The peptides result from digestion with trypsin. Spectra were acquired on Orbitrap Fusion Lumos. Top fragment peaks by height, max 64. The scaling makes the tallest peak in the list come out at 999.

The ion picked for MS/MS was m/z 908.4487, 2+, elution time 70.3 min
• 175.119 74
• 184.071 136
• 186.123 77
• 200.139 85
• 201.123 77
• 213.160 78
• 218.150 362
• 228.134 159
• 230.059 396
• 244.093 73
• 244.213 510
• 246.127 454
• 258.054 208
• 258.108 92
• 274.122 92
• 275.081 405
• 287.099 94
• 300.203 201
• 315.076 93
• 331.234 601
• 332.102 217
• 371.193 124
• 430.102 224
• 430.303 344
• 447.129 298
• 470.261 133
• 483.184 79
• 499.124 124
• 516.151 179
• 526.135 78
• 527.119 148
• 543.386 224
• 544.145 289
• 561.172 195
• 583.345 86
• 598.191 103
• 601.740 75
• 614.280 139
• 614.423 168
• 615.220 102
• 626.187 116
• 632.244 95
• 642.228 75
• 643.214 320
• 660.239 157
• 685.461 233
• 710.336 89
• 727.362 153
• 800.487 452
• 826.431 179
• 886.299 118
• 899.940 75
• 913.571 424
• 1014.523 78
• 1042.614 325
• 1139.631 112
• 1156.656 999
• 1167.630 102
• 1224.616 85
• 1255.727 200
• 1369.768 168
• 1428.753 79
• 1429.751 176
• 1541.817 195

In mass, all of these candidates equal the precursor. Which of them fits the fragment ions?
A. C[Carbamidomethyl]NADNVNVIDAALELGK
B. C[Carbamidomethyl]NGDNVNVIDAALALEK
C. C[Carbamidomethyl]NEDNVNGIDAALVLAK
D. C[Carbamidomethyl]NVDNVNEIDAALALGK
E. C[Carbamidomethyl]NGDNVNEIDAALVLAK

The answer is C[Carbamidomethyl]NGDNVNEIDAALVLAK, option E.

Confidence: 99%
Peak annotations: 218.15 y2, 331.23 y3, 430.30 y4, 543.39 y5, 614.42 y6, 685.46 y7, 800.49 y8, 913.57 y9, 1042.61 y10, 1156.66 y11, 1255.73 y12, 1369.77 y13, 1541.82 y15, 275.08 b2, 332.10 b3, 447.13 b4, 561.17 b5, 660.24 b6, 200.14 y2-H2O, 201.12 y2-NH3, 1139.63 y11-NH3, 258.05 b2-NH3, 315.08 b3-NH3, 430.10 b4-NH3, 544.15 b5-NH3, 642.23 b6-H2O, 643.21 b6-NH3, 886.30 b8-NH3, 632.24 a6, 899.94 precursor-NH3(2+), 213.16 int(LV), 244.09 int(NE), 258.11 int(DAA), 287.10 int(NGD), 371.19 int(IDAA)